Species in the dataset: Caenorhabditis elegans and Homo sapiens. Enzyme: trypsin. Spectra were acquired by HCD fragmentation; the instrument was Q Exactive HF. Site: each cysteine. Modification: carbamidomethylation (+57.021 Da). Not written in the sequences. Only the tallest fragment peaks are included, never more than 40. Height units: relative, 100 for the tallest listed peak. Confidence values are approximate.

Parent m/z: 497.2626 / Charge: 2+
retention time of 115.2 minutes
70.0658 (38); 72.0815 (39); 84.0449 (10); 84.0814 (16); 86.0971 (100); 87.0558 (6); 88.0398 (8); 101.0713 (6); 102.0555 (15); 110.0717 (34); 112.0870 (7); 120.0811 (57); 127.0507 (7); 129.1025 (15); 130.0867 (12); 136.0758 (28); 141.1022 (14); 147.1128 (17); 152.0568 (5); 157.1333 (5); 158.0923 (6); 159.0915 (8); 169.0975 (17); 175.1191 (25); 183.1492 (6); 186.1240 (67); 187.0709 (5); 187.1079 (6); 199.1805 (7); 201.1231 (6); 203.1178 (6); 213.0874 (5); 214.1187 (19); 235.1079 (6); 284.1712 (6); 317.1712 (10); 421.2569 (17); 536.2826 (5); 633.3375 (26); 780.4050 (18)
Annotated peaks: P immonium (70.0658), V immonium (72.0815), a1 (87.0558), D immonium (88.0398), R-NH3 immonium (112.0870), F immonium (120.0811), y1-NH3 (158.0923), y1 (175.1191), a2 (186.1240), internal PD (213.0874), b2 (214.1187), y5^2 (317.1712), y3 (421.2569), y4 (536.2826), y5 (633.3375), y6 (780.4050)
Potential peptides:
  NVFPDFVR (confidence 0.99)
Modifications: none; Elemental formula: C47H68N12O12; Error: +2.7 ppm; Intensity explained: 50%; Bonds covered: 5 of 7; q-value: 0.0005